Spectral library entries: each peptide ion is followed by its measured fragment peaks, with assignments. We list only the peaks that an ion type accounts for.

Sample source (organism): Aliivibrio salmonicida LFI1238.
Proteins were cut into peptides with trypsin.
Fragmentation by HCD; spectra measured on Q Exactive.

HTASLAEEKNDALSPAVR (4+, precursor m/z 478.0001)
141.102 = 4.9 "int. PA-CO"
157.097 = 4.4 "int. SP-CO"
158.092 = 4.0 "y1-NH3"
169.097 = 9.6 "int. PA"
171.113 = 3.2 "int. AV"
175.119 = 22.5 "y1"
185.092 = 3.3 "int. SP"
201.123 = 4.3 "int. SL"
211.119 = 3.0 "a2"
221.642 = 44.0 "y4^2"
230.077 = 6.3 "int. ND"
239.114 = 25.3 "b2"
256.129 = 3.9 "int. SPA"
257.161 = 5.2 "y2-NH3"
265.158 = 9.1 "y5^2"
268.165 = 4.4 "int. PAV"
274.187 = 10.1 "y2"
301.114 = 6.9 "int. NDA"
310.152 = 3.6 "b3"
345.224 = 30.8 "y3"
379.173 = 6.7 "b4-H2O"
397.184 = 7.8 "b4"
425.251 = 8.1 "y4-NH3"
429.210 = 5.5 "int. KNDA"
442.277 = 100.0 "y4"
482.271 = 4.3 "a5"
492.257 = 12.0 "b5-H2O"
510.268 = 12.0 "b5"
529.310 = 49.1 "y5"
532.263 = 2.9 "b10-H2O^2"
563.294 = 5.7 "b6-H2O"
581.305 = 12.0 "b6"
589.774 = 8.4 "b11-H2O^2"
598.781 = 18.5 "b11^2"
624.383 = 2.7 "y6-H2O"
625.295 = 4.7 "b12-H2O^2"
634.299 = 6.0 "b12^2"
642.393 = 8.7 "y6"
692.334 = 4.0 "b7-H2O"
710.347 = 8.7 "b7"
821.378 = 4.9 "b8-H2O"
839.389 = 12.1 "b8"
Estimated probability: 99%

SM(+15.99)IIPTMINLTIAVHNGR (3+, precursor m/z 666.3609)
157.134 = 5.0 "int. IA-CO"
158.092 = 4.1 "y1-NH3"
171.076 = 4.9 "b2-CH4SO"
171.113 = 7.8 "int. AV"
175.119 = 15.2 "y1"
181.097 = 12.4 "int. PT-H2O"
183.149 = 6.0 "int. IP-CO"
185.128 = 3.4 "int. IA"
187.144 = 7.9 "int. LT-CO"
197.129 = 3.6 "int. LT-H2O"
199.108 = 11.1 "int. PT"
199.180 = 8.4 "int. II-CO"
200.139 = 3.8 "int. IN-CO"
211.144 = 5.2 "int. IP"
215.139 = 5.8 "int. LT"
227.175 = 4.4 "int. II"
228.134 = 6.0 "int. IN"
232.140 = 4.4 "y2"
235.075 = 100.0 "b2"
284.160 = 6.3 "b3-CH4SO"
320.164 = 4.8 "a3"
330.148 = 19.1 "b3-H2O"
346.183 = 6.5 "y3"
348.159 = 55.6 "b3"
374.208 = 4.6 "int. M(+15.99)II"
433.248 = 6.7 "a4"
443.232 = 7.5 "b4-H2O"
461.243 = 3.8 "b4"
483.242 = 15.5 "y4"
557.275 = 5.2 "int. PTMIN"
582.311 = 11.1 "y5"
653.347 = 25.9 "y6"
670.360 = 5.3 "int. PTMINL"
766.431 = 17.0 "y7"
768.918 = 10.8 "y14^2"
867.479 = 31.8 "y8"
980.563 = 12.6 "y9"
1094.607 = 29.1 "y10"
1207.691 = 10.5 "y11"
1338.731 = 3.7 "y12"
Estimated probability: 99%

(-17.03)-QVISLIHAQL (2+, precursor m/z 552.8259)
84.045 = 3.0 "a1"
86.097 = 100.0 "imm L/I"
101.071 = 1.8 "imm Q"
110.072 = 10.9 "imm H"
132.102 = 6.8 "y1"
173.129 = 7.7 "int. IS-CO"
183.113 = 11.1 "a2"
200.103 = 2.3 "int. AQ"
201.123 = 6.7 "int. IS"
209.103 = 7.2 "int. HA"
211.108 = 2.0 "b2"
223.155 = 1.8 "int. IH-CO"
242.150 = 1.5 "y2-H2O"
243.134 = 1.7 "y2-NH3"
251.150 = 6.3 "int. IH"
296.197 = 3.7 "a3"
322.187 = 4.0 "int. IHA"
324.192 = 3.3 "b3"
337.162 = 2.5 "int. HAQ"
364.235 = 1.8 "int. LIH"
393.213 = 7.8 "b4-H2O"
411.224 = 3.0 "b4"
435.271 = 1.3 "int. LIHA"
450.245 = 2.8 "y4-H2O"
451.268 = 3.1 "int. SLIH"
468.257 = 6.7 "y4"
506.298 = 1.9 "b5-H2O"
581.341 = 3.6 "y5"
694.426 = 1.8 "y6"
764.432 = 1.3 "y7-NH3"
781.457 = 4.5 "y7"
Estimated probability: 99%

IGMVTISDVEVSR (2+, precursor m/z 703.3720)
102.055 = 18.3 "imm E"
104.053 = 100.0 "imm M"
143.118 = 13.6 "a2"
171.113 = 26.0 "b2"
175.119 = 34.7 "y1"
288.137 = 7.8 "int. GMV"
302.153 = 51.3 "b3"
361.219 = 11.4 "y3"
484.260 = 10.8 "b5-H2O"
490.263 = 7.6 "y4"
589.331 = 26.9 "y5"
791.389 = 62.6 "y7"
904.473 = 33.1 "y8"
1005.521 = 62.5 "y9"
1104.590 = 12.6 "y10"
Estimated probability: 99%

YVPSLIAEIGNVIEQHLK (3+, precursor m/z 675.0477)
147.113 = 12.6 "y1"
157.097 = 8.4 "int. PS-CO"
157.133 = 5.9 "int. IA-CO"
167.081 = 13.8 "int. PS-H2O"
171.113 = 3.3 "int. IG"
172.072 = 3.4 "int. GN"
185.092 = 22.0 "int. PS"
185.128 = 6.8 "int. IA"
199.180 = 11.0 "int. LI-CO"
201.087 = 5.2 "int. AE"
201.123 = 10.6 "int. SL"
215.139 = 8.9 "int. EI-CO"
227.175 = 3.1 "int. LI"
235.144 = 100.0 "a2"
243.134 = 3.1 "int. EI"
251.150 = 6.7 "int. HL"
260.196 = 6.9 "y2"
263.139 = 12.8 "b2"
280.165 = 31.4 "int. PSL-H2O"
285.156 = 3.3 "int. IGN"
298.176 = 45.7 "int. PSL"
300.156 = 3.3 "int. EIG"
314.171 = 9.4 "int. IAE"
384.224 = 8.1 "y6^2"
395.166 = 6.1 "int. EQH"
397.256 = 17.4 "y3"
411.260 = 18.3 "int. PSLI"
427.256 = 5.8 "int. LIAE"
482.298 = 8.8 "int. PSLIA"
508.251 = 6.2 "int. IEQH"
508.285 = 4.2 "y4-NH3"
525.315 = 14.3 "y4"
611.339 = 29.4 "int. PSLIAE"
636.346 = 2.9 "y5-H2O"
654.357 = 24.1 "y5"
767.440 = 39.5 "y6"
866.510 = 6.5 "y7"
880.999 = 7.3 "y16^2"
980.551 = 8.2 "y8"
1037.573 = 35.2 "y9"
1150.656 = 8.9 "y10"
1151.655 = 10.9 "y10 isotope"
1279.698 = 9.9 "y11"
1350.733 = 22.9 "y12"
1463.819 = 5.6 "y13"
Estimated probability: 99%

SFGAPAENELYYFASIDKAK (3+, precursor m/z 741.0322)
169.097 = 12.2 "int. AP"
200.139 = 2.4 "y2-H2O"
201.087 = 2.1 "int. AE"
201.123 = 3.3 "y2-NH3"
205.097 = 4.2 "int. FG"
207.113 = 100.0 "a2"
216.098 = 2.5 "int. EN-CO"
218.150 = 5.6 "y2"
226.082 = 3.4 "int. EN-H2O"
226.118 = 6.1 "int. GAP"
235.108 = 38.3 "b2"
244.093 = 5.7 "int. EN"
244.129 = 5.7 "int. DK"
274.118 = 3.3 "b3-H2O"
292.129 = 70.8 "b3"
297.155 = 2.6 "int. GAPA"
298.140 = 15.2 "int. PAE"
315.166 = 2.8 "int. DKA"
335.171 = 7.0 "a4"
346.245 = 9.8 "y3"
355.125 = 2.5 "int. ENE-H2O"
357.176 = 4.4 "int. NEL"
363.166 = 5.3 "b4"
373.135 = 2.2 "int. ENE"
412.182 = 8.3 "int. PAEN"
461.272 = 8.9 "y4"
541.225 = 12.5 "int. PAENE"
574.356 = 3.8 "y5"
654.309 = 7.4 "int. PAENEL"
661.388 = 10.8 "y6"
732.424 = 12.0 "y7"
879.494 = 14.1 "y8"
921.455 = 2.9 "y16-NH3^2"
929.964 = 12.6 "y16^2"
930.466 = 16.1 "y16^2 isotope"
1042.557 = 17.8 "y9"
1205.620 = 18.9 "y10"
1318.705 = 9.2 "y11"
1447.746 = 3.4 "y12"
1561.789 = 4.7 "y13"
Estimated probability: 99%